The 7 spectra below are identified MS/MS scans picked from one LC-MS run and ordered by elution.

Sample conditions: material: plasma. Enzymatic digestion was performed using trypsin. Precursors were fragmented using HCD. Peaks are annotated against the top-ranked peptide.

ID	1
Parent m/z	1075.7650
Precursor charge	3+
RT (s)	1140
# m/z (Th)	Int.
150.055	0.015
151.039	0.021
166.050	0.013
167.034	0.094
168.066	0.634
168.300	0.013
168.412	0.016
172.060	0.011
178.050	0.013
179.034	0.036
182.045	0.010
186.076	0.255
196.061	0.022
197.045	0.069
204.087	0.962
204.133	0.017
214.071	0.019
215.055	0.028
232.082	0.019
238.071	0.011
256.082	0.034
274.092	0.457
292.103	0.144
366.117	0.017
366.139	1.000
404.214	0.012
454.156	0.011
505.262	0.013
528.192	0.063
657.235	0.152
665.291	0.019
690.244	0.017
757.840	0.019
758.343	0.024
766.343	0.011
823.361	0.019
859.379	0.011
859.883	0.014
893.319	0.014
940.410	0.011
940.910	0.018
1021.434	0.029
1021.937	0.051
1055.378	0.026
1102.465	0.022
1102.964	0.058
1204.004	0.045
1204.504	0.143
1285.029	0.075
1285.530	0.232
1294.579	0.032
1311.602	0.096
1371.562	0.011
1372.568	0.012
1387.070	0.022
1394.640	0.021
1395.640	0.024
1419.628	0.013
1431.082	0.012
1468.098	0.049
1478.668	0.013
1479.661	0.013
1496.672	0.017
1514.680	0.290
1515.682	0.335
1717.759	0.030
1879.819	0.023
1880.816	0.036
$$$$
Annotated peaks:
168.066: HexNAc-2H2O oxonium
186.076: HexNAc-H2O oxonium
204.087: HexNAc oxonium
204.133: y_2
274.092: NeuAc-H2O oxonium
292.103: NeuAc oxonium
366.139: HexHexNAc oxonium
404.214: y_4
505.262: y_5
528.192: Hex2HexNAc oxonium
657.235: HexHexNAcNeuAc oxonium
665.291: y_6
757.840: Y1++
758.343: Y1++ isotope
766.343: y_7
823.361: y_8
859.379: Y2++
859.883: Y2++ isotope
940.410: Y3++
940.910: Y3++ isotope
1021.434: Y4++
1021.937: Y4++ isotope
1102.465: Y5++
1311.602: Y0
1514.680: Y1
1515.682: Y1 isotope
1717.759: Y2
1879.819: Y3
1880.816: Y3 isotope
Proposed sequence: FLNN(+1913.68)GTC(+57.02)TAEGK (prob. 0.90)

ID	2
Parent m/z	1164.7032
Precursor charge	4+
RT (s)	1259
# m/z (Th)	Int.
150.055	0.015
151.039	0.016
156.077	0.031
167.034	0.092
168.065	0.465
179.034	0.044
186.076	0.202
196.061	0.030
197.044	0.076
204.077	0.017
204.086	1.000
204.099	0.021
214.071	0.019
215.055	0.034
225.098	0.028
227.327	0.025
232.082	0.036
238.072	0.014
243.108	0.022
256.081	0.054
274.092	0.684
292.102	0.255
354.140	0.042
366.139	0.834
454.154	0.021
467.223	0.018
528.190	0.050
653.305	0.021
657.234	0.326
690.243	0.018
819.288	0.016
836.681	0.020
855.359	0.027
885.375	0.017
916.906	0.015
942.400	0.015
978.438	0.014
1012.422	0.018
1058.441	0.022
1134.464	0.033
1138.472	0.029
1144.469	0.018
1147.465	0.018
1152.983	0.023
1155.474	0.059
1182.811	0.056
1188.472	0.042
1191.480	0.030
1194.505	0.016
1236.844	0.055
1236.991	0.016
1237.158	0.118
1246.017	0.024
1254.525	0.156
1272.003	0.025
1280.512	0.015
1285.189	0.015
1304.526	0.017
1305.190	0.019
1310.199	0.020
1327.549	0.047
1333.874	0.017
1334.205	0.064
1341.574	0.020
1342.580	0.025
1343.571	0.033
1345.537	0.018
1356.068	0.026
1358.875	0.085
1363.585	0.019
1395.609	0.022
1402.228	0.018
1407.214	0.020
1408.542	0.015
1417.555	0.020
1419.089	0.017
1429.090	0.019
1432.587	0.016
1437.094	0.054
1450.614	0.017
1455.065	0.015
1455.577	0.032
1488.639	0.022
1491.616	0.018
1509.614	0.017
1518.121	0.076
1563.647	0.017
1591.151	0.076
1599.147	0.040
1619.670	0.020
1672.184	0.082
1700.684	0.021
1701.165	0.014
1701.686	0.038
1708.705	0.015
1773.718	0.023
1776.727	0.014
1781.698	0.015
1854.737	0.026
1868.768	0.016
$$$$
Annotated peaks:
156.077: y_1
168.065: HexNAc-2H2O oxonium
186.076: HexNAc-H2O oxonium
204.086: HexNAc oxonium
225.098: b_2
243.108: y_2
274.092: NeuAc-H2O oxonium
292.102: NeuAc oxonium
354.140: b_3
366.139: HexHexNAc oxonium
467.223: b_4
528.190: Hex2HexNAc oxonium
653.305: b_5
657.234: HexHexNAcNeuAc oxonium
836.681: Y1+++
855.359: y_9
885.375: Y1+Fuc+++
978.438: b_8
1012.422: Y4+++
1138.472: b_9
1152.983: Y0++
1254.525: Y1++
1356.068: Y2++
1363.585: b_11
1429.090: Y2+Fuc++
1437.094: Y3++
1450.614: b_12
1518.121: Y4++
1599.147: Y5++
Proposed sequence: SHEIWTHSC(+57.02)PQSPGN(+2350.83)GTDASH (prob. 0.90)

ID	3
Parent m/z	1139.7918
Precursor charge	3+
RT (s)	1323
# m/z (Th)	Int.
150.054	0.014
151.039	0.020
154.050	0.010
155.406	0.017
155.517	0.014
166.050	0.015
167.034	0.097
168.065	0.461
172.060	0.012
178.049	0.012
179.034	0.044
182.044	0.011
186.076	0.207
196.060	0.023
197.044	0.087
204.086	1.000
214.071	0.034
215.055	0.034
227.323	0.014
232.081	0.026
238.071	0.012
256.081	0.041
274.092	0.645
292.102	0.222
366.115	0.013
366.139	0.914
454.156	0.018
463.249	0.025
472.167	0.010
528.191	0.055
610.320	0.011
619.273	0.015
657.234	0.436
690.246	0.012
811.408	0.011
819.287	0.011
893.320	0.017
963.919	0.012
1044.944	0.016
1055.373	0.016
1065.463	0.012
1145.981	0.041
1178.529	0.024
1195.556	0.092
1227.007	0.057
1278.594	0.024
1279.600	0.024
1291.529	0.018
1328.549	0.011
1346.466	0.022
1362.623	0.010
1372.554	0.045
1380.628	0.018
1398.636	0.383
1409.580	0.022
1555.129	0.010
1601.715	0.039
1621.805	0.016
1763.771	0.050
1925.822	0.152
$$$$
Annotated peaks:
168.065: HexNAc-2H2O oxonium
186.076: HexNAc-H2O oxonium
204.086: HexNAc oxonium
274.092: NeuAc-H2O oxonium
292.102: NeuAc oxonium
366.139: HexHexNAc oxonium
463.249: y_4
528.191: Hex2HexNAc oxonium
619.273: b_5
657.234: HexHexNAcNeuAc oxonium
1195.556: Y0
1398.636: Y1
1601.715: Y2
1763.771: Y3
1925.822: Y4
Proposed sequence: DIENFNSTQK with an N-glycan of about 2222 Da, composition not settled (prob. 0.90)

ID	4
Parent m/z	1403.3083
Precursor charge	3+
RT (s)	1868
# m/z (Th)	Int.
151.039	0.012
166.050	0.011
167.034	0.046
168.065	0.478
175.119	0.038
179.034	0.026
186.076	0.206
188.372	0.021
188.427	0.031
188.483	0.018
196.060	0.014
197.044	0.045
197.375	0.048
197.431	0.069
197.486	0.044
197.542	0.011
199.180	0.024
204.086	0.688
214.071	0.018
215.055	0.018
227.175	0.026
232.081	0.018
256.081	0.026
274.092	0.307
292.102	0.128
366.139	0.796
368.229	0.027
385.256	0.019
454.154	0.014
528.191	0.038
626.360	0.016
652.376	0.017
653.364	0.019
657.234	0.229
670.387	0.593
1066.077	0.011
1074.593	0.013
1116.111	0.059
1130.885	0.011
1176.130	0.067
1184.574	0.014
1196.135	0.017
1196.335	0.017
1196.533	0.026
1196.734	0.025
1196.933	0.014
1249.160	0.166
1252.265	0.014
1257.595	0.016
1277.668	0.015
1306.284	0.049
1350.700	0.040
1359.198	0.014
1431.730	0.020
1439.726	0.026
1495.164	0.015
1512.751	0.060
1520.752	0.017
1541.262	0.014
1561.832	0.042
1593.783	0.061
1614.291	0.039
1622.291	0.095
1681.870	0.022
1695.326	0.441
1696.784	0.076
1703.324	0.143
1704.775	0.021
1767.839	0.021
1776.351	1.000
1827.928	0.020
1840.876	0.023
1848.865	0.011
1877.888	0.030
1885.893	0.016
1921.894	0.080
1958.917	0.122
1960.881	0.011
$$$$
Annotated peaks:
168.065: HexNAc-2H2O oxonium
175.119: y_1
186.076: HexNAc-H2O oxonium
199.180: a_2
204.086: HexNAc oxonium
227.175: b_2
274.092: NeuAc-H2O oxonium
292.102: NeuAc oxonium
366.139: HexHexNAc oxonium
368.229: y_3-NH3
385.256: y_3
528.191: Hex2HexNAc oxonium
652.376: y_6-H2O
653.364: y_6-NH3
657.234: HexHexNAcNeuAc oxonium
670.387: y_6
1074.593: Y0++
1176.130: Y1++
1249.160: Y1+Fuc++
1277.668: Y2++
1350.700: Y2+Fuc++
1439.726: Y4++
1520.752: Y5++
Proposed sequence: IIVPLNNREN(+2059.73)ISDPTSPLR (prob. 0.90)

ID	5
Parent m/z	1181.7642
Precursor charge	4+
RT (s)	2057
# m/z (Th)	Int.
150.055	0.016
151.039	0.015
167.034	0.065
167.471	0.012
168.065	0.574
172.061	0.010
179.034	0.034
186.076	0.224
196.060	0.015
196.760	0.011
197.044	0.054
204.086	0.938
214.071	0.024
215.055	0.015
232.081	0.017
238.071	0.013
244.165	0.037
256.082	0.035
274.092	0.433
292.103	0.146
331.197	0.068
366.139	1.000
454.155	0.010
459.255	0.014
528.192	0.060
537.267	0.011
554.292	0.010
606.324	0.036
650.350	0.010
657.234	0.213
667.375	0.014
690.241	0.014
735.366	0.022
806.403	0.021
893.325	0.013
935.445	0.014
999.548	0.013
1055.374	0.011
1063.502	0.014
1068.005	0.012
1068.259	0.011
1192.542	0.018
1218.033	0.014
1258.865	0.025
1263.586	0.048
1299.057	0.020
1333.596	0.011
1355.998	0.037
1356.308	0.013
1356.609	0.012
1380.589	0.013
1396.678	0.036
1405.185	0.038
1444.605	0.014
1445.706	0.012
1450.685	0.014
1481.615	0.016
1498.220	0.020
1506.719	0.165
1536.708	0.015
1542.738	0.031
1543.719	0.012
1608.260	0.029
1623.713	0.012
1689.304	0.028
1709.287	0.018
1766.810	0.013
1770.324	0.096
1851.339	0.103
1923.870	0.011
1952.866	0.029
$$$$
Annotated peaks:
168.065: HexNAc-2H2O oxonium
186.076: HexNAc-H2O oxonium
204.086: HexNAc oxonium
244.165: y_2
274.092: NeuAc-H2O oxonium
292.103: NeuAc oxonium
331.197: y_3
366.139: HexHexNAc oxonium
459.255: y_4
528.192: Hex2HexNAc oxonium
537.267: b_5-NH3
554.292: b_5
606.324: y_5
650.350: b_6-NH3
657.234: HexHexNAcNeuAc oxonium
667.375: b_6
735.366: y_6
806.403: y_7
935.445: y_8
1063.502: y_9
1192.542: y_10
1263.586: y_11
1405.185: Y0++
1506.719: Y1++
1536.708: y_14
1608.260: Y2++
1766.810: y_16
1770.324: Y4++
1851.339: Y5++
Proposed sequence: LPTQN(+1913.68)ITFQTESSVAEQEAEFQSPK picked at isotope +1 (prob. 0.90)

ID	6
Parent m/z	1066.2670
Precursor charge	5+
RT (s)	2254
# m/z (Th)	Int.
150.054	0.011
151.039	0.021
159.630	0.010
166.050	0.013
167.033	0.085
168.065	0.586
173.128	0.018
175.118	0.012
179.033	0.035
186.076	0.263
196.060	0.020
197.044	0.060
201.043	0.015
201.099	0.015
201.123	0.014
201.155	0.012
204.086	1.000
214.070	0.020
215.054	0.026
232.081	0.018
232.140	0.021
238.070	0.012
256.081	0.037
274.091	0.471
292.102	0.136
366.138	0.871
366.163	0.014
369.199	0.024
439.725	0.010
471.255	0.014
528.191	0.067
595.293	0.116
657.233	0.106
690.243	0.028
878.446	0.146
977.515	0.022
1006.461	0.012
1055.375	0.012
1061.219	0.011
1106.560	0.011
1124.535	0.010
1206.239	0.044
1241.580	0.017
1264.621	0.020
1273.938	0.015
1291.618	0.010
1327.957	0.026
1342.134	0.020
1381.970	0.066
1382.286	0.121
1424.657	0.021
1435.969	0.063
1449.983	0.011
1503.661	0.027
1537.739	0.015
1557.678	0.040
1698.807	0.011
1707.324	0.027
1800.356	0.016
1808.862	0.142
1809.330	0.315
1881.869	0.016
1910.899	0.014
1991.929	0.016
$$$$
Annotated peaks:
168.065: HexNAc-2H2O oxonium
173.128: a_2
175.118: y_1
186.076: HexNAc-H2O oxonium
201.123: b_2
204.086: HexNAc oxonium
232.140: y_2
274.091: NeuAc-H2O oxonium
292.102: NeuAc oxonium
366.138: HexHexNAc oxonium
369.199: y_3
439.725: y_8++
471.255: b_5
528.191: Hex2HexNAc oxonium
595.293: y_5
657.233: HexHexNAcNeuAc oxonium
878.446: y_8
977.515: y_9
1106.560: y_10
1206.239: Y1+++
1241.580: y_23++
1264.621: y_12
1273.938: Y2+++
1327.957: Y3+++
1381.970: Y4+++
1424.657: y_13
1537.739: y_14
1707.324: Y0++
1808.862: Y1++
1881.869: y_17
Proposed sequence: SLGNVNFTVSAEALESQELC(+57.02)GTEVPSVPEHGR carrying about 1914 Da of N-glycan of unsettled composition (prob. 0.90)

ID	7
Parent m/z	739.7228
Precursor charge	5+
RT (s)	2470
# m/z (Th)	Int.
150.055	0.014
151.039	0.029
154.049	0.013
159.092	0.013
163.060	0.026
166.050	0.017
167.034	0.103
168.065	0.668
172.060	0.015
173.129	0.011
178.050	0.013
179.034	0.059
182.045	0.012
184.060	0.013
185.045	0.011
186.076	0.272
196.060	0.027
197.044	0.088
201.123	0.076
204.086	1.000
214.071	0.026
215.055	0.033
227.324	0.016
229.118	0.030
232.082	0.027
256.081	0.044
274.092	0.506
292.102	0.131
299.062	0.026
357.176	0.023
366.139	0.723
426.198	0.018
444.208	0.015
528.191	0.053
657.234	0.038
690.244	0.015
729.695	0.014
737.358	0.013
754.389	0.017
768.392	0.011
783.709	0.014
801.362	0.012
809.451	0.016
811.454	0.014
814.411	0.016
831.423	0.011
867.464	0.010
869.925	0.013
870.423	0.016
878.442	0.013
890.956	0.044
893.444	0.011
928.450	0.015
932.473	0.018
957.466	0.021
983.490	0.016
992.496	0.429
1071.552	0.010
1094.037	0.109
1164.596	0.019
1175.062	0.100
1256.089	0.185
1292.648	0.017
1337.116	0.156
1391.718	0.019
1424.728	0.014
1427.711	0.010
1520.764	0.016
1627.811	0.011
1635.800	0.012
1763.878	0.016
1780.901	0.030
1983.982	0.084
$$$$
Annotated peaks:
168.065: HexNAc-2H2O oxonium
186.076: HexNAc-H2O oxonium
201.123: a_2
204.086: HexNAc oxonium
229.118: b_2
274.092: NeuAc-H2O oxonium
292.102: NeuAc oxonium
357.176: b_3
366.139: HexHexNAc oxonium
426.198: b_4-H2O
444.208: b_4
528.191: Hex2HexNAc oxonium
657.234: HexHexNAcNeuAc oxonium
729.695: Y2+++
737.358: y_6-NH3
754.389: y_6
768.392: y_13-NH3++
783.709: Y3+++
801.362: b_7
867.464: y_7
890.956: Y0++
992.496: Y1++
1094.037: Y2++
1164.596: b_10
1175.062: Y3++
1256.089: Y4++
1292.648: b_11
1337.116: Y5++
1391.718: b_12
1424.728: y_12
1520.764: b_13
1780.901: Y0
1983.982: Y1
Proposed sequence: DLQSLEDILHQVEN(+1913.68)K (prob. 0.90)